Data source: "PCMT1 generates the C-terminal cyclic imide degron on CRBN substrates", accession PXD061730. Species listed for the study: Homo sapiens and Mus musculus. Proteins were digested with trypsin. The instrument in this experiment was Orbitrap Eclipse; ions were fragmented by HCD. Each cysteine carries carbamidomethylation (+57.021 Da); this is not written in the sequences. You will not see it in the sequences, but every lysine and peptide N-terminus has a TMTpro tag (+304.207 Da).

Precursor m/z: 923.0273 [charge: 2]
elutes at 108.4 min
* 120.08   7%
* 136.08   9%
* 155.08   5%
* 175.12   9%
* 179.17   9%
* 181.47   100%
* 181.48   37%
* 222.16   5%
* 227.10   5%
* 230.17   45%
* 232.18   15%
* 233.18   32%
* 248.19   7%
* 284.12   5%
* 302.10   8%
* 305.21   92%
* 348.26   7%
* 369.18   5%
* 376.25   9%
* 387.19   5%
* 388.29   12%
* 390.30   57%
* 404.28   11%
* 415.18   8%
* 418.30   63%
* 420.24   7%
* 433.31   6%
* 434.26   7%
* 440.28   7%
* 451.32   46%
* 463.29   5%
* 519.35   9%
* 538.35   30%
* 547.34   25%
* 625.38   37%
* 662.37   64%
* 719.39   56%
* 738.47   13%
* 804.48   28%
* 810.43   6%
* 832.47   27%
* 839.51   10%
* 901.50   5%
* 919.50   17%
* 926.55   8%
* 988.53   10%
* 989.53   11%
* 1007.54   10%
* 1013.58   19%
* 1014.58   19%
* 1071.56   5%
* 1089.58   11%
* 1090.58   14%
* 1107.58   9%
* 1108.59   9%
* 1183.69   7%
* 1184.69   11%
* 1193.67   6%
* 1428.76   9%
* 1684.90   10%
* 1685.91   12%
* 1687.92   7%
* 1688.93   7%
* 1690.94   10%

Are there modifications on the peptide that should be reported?
Nope.

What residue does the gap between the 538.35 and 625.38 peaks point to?
Taking the difference yields 87.03, in agreement with serine (S), residue mass 87.03.

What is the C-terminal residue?
The residue is lysine (K).

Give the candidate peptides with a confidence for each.
- IEDGISSTLSSK [99%]

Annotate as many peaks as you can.
302.10 internal EDG | 305.21 tag ion | 390.30 a1 | 415.18 internal EDGI | 418.30 b1 | 433.31 y1-H2O | 451.32 y1 | 519.35 a2 | 538.35 y2 | 547.34 b2 | 625.38 y3 | 662.37 b3 | 719.39 b4 | 738.47 y4 | 804.48 a5 | 832.47 b5 | 839.51 y5 | 901.50 b6-H2O | 919.50 b6 | 926.55 y6 | 988.53 b7-H2O | 989.53 b7-H2O isotope | 1013.58 y7 | 1014.58 y7 isotope | 1089.58 b8-H2O | 1090.58 b8-H2O isotope | 1107.58 b8 | 1108.59 b8 isotope | 1183.69 y9

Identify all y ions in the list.
y1, y2, y3, y4, y5, y6, y7 and y9.

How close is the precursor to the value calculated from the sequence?
Expected m/z 923.0267; deviation +0.7 ppm.

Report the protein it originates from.
Leucine zipper protein 1 (Luzp1, Q8R4U7, Mus musculus), residues 243 to 254.